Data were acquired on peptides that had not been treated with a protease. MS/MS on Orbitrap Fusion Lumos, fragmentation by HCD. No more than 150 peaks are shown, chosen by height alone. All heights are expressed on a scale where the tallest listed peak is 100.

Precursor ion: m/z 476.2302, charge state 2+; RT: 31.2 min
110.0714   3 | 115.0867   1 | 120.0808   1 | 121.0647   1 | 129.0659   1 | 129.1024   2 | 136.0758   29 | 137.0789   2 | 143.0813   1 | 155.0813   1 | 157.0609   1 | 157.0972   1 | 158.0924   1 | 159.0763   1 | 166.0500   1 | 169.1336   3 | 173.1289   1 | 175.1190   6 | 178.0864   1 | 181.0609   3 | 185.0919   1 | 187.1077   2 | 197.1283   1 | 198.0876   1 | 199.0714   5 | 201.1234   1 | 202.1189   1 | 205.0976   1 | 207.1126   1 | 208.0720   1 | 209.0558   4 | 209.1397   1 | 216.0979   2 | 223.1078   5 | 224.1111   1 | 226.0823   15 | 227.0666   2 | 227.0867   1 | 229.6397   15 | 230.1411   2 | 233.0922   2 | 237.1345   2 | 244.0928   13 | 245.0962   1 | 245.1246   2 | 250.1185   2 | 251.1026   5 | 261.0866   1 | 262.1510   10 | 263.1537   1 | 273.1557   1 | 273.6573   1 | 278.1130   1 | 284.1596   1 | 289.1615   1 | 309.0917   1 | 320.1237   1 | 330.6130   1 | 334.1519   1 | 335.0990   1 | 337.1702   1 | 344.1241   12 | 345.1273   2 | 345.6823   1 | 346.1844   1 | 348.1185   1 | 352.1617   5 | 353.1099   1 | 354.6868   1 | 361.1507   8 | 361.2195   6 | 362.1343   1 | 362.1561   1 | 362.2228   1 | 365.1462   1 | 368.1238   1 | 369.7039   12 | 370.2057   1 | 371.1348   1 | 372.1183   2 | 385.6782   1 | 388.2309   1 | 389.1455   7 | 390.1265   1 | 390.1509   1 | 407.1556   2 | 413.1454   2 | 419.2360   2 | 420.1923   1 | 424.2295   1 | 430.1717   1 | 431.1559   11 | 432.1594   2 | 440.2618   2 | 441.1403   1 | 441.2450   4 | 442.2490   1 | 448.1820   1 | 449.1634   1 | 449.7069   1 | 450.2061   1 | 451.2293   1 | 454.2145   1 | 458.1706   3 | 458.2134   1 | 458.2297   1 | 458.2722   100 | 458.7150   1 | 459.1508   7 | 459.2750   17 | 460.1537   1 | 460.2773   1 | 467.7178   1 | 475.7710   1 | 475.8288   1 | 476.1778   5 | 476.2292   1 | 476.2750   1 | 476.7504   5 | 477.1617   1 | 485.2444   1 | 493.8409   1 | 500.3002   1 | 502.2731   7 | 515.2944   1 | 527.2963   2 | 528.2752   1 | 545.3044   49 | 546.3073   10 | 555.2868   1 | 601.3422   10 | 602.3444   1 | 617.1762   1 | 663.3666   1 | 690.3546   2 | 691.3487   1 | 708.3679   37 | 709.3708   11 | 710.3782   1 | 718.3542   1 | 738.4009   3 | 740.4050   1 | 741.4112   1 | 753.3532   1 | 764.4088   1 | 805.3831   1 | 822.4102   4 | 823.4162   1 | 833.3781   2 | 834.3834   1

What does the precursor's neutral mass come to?
M = (m/z − 1.00728) × 2 = 950.446 Da.

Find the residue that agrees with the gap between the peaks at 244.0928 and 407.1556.
Peak-to-peak difference 163.0628; matches tyrosine (Y), residue mass 163.0633.

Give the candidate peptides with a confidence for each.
{"ENYSPVSR": "99%"}

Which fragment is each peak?
- 136.0758: immonium Y
- 137.0789: immonium Y iso1
- 157.0972: int SP-CO
- 158.0924: y1-NH3
- 169.1336: int PV-CO
- 175.1190: y1
- 185.0919: int SP
- 187.1077: int VS
- 197.1283: int PV
- 216.0979: a2
- 223.1078: int YS-CO
- 224.1111: int YS-CO iso1
- 226.0823: b2-H2O
- 227.0666: b2-NH3
- 227.0867: b2-H2O iso1
- 229.6397: y4²⁺
- 230.1411: y4²⁺ iso1
- 233.0922: int YS-H2O
- 244.0928: b2
- 245.0962: b2 iso1
- 245.1246: y2-NH3
- 250.1185: int NY-CO
- 251.1026: int YS
- 262.1510: y2
- 263.1537: y2 iso1
- 273.1557: y5²⁺
- 273.6573: y5²⁺ iso1
- 278.1130: int NY
- 284.1596: int SPV
- 345.6823: y6-H2O²⁺
- 346.1844: y6-H2O²⁺ iso1
- 354.6868: y6²⁺
- 361.2195: y3
- 362.2228: y3 iso1
- 365.1462: int NYS
- 389.1455: b3-H2O
- 390.1265: b3-NH3
- 390.1509: b3-H2O iso1
- 407.1556: b3
- 440.2618: y4-H2O
- 441.2450: y4-NH3
- 442.2490: y4-NH3 iso1
- 458.2722: y4
- 459.2750: y4 iso1
- 460.2773: y4 iso2
- 467.7178: parent-NH3²⁺
- 476.2292: parent²⁺
- 527.2963: y5-H2O
- 528.2752: y5-NH3
- 545.3044: y5
- 546.3073: y5 iso1
- 690.3546: y6-H2O
- 708.3679: y6
- 709.3708: y6 iso1
- 710.3782: y6 iso2
- 805.3831: y7-NH3
- 822.4102: y7
- 823.4162: y7 iso1
Another precursor seems to contribute: DVHVNVGGR/2 at m/z 476.75, with y3 289.1615, b3 352.1617, y4 388.2309, b4 451.2293, y5 502.2731, y6 601.3422, y7 738.4009